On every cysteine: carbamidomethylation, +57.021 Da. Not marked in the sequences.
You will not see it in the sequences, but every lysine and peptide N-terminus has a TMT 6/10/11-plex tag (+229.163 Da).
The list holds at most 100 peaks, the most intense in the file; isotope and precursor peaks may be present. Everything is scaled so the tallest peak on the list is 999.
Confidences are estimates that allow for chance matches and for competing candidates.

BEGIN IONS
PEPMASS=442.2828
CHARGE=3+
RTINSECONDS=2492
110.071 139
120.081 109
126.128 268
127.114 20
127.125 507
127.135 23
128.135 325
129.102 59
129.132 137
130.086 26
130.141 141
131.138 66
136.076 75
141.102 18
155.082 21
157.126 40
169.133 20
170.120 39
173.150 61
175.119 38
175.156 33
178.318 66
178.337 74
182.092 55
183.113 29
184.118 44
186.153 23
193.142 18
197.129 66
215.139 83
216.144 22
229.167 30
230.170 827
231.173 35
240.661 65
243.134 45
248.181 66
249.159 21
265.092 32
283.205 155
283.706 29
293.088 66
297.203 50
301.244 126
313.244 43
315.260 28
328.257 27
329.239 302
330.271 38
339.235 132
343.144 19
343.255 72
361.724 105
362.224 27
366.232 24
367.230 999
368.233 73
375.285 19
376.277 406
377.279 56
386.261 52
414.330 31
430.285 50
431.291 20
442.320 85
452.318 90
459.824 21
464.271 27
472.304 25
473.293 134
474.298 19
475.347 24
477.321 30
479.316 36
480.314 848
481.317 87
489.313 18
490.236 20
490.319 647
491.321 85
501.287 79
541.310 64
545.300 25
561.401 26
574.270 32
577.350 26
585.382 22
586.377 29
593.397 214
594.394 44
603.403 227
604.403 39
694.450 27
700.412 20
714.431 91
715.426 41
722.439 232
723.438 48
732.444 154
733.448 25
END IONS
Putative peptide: HLLELNK
Match probability: 99%
Other candidates: nothing close
PTMs: only the fixed ones
Theoretical neutral mass: 1323.8280 Da
Mass error: -1.1 ppm
Explained intensity: 73%
Bonds covered: 6 of 6
Source protein: Centromere protein H (CENPH, Q9H3R5)
Organism: Homo sapiens
Precursor neutral mass: 1323.827 Da
Order not shown by the fragments: none
Peaks accounted for: 110.071 immonium H, 126.128 reporter ion, 127.125 reporter ion, 127.135 reporter ion, 128.135 reporter ion, 129.132 reporter ion, 130.141 reporter ion, 131.138 reporter ion, 184.118 b1^2+, 215.139 internal LE-CO, 216.144 internal LE-CO isotope, 230.170 whole tag, 231.173 whole tag isotope, 240.661 b2^2+, 243.134 internal LE, 297.203 b3^2+, 339.235 a1, 361.724 b4^2+, 362.224 b4^2+ isotope, 367.230 b1, 368.233 b1 isotope, 376.277 y1, 377.279 y1 isotope, 452.318 a2, 473.293 y2-NH3, 474.298 y2-NH3 isotope, 480.314 b2, 481.317 b2 isotope, 490.319 y2, 491.321 y2 isotope, 586.377 y3-NH3, 593.397 b3, 603.403 y3, 604.403 y3 isotope, 694.450 a4, 714.431 y4-H2O, 715.426 y4-NH3, 722.439 b4, 723.438 b4 isotope, 732.444 y4, 733.448 y4 isotope

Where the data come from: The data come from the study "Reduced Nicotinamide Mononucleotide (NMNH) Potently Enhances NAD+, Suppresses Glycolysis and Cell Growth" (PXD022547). Origin (species): Homo sapiens. Experimental condition: material: cultured cells. Proteins were cut into peptides with trypsin. Instrument: Orbitrap Fusion Lumos; fragmentation: HCD.